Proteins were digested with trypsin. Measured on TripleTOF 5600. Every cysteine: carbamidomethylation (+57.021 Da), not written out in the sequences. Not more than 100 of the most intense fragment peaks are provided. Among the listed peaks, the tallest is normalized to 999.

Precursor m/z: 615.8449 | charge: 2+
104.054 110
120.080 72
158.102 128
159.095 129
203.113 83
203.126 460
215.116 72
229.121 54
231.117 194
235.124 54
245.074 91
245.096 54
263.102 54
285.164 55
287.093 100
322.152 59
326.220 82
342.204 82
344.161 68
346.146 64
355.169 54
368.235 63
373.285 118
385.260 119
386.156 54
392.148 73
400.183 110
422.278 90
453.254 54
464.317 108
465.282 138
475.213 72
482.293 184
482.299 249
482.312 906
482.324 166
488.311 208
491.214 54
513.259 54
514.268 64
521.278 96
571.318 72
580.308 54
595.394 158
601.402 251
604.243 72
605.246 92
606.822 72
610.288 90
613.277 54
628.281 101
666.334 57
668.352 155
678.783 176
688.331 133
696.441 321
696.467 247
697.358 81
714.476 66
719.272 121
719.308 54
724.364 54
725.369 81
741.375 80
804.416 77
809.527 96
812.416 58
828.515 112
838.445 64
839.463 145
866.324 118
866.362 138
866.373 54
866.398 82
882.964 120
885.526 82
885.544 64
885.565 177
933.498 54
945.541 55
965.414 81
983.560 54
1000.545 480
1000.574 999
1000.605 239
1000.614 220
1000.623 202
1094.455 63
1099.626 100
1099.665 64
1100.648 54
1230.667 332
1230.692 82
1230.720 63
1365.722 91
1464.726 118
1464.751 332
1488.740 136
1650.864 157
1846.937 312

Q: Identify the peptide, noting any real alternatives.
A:
#1 MVDGNILDILK - very strong, 99%

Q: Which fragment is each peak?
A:
y3	373.285
y4	488.311
y5	601.402
y6	714.476
y7	828.515
y8	885.544
y9	1000.574
y10	1099.626
b2	231.117
b3	346.146
y6-H2O	696.467
y9-NH3	983.560
b6-NH3	613.277
b7-H2O	725.369
int. ILD	342.204
int. DGNI	400.183
imm M	104.054

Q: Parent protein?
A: Phosphatidylinositol transfer protein (A0AAF5DDZ6), residues 223 to 233; the same sequence is also encoded elsewhere (other genes: 1).

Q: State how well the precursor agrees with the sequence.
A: The calculated m/z equals 615.8418; accordingly, the error equals +5.1 ppm.

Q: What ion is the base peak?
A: The peak at m/z 1000.574 comes from y9, that is, the last 9 residues (DGNILDILK), charge 1+.